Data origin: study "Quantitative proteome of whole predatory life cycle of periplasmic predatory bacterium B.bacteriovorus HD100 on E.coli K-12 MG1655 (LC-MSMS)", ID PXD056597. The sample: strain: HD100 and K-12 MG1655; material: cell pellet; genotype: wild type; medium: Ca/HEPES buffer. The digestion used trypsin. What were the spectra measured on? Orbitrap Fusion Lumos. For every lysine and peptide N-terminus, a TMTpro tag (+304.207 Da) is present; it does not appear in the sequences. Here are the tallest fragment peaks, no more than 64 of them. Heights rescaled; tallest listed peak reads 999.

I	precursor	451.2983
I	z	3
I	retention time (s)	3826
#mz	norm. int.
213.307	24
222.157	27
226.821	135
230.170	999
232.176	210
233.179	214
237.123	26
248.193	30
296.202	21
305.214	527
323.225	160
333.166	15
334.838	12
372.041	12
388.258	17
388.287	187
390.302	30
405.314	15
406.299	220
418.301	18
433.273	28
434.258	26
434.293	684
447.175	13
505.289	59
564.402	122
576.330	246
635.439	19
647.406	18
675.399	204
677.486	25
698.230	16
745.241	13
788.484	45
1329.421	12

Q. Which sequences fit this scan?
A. EAAVILK
Est. probability: 98%

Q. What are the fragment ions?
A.
564.40  y2
677.49  y3
434.26  b1
505.29  b2
576.33  b3
675.40  b4
788.48  b5
434.29  y1-NH3
647.41  a4
305.21  cleaved tag

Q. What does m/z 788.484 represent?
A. The annotation at m/z 788.484 is b5, which stands for the first 5 residues (EAAVI), charge 1+.

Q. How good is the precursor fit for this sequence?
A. Theoretical m/z = 451.2983, thus error = -0.1 ppm.

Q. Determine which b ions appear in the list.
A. b1, b2, b3, b4 and b5.

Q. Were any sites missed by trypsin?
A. Zero missed sites.